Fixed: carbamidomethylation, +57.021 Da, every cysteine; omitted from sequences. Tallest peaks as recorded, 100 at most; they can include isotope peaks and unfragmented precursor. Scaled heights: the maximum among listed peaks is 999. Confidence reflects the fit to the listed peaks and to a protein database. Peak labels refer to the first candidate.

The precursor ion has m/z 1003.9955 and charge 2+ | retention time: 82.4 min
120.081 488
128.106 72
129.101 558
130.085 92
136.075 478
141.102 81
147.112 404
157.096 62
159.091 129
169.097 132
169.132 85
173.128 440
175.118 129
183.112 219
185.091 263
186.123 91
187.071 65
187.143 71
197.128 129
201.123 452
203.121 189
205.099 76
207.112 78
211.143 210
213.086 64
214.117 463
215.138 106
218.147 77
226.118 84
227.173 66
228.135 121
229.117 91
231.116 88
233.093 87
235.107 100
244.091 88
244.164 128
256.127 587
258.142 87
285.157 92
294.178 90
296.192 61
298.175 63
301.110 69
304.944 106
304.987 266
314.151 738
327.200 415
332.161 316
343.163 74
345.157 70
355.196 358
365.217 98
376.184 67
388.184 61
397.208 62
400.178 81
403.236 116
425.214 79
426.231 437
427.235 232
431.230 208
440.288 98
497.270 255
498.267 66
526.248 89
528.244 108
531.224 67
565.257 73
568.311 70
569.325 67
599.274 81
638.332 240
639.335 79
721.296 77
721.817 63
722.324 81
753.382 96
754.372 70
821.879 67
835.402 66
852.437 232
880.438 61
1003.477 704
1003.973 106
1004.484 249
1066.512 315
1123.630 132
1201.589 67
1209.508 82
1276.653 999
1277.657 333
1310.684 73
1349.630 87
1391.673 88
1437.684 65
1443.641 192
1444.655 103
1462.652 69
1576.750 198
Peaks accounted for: y_1 147.112, y_2 294.178, y_3 425.214, y_5 638.332, y_9 1066.512, y_11 1276.653, y_12 1391.673, y_14 1576.750, b_2 201.123, b_3 332.161, b_4 431.230, y_1-H2O 129.101, y_1-NH3 130.085, b_2-H2O 183.112, b_3-H2O 314.151, b_5-NH3 528.244, b_6-NH3 599.274, a_2 173.128, a_4 403.236, NAD internal 301.110, INV internal 327.200, MVN internal 345.157, ADPL internal 397.208, VNAD internal 400.178, PLGEE internal 526.248, imm(F) 120.081, y_5 iso1 639.335, y_11 iso1 1277.657
Call: VTMVNADPLGEEINVMFK
Conf.: confident, 99%
Chemical formula: C88H143N21O28S2; Theoretical neutral mass: 2005.9853 Da; Precursor error: -4.4 ppm; Cleavages seen: 10 of 17; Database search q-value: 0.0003; Source protein: Phosphatidylinositol 4-phosphate 3-kinase C2 domain-containing subunit alpha (Pik3c2a, Q61194); Position in protein: 1121-1138; Neutral mass: 2005.976 Da; Residues whose order the peaks leave open: V1-T2, N5-A6, P8-L9, G10-I13, N14-V15

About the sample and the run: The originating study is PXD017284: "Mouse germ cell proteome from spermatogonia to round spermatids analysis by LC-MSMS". In terms of species, the sample is from Mus musculus. The sample: material: male germ cells; fraction: fraction 2. Proteins were cut into peptides with trypsin. MS instrument: Q Exactive HF | fragmentation: HCD.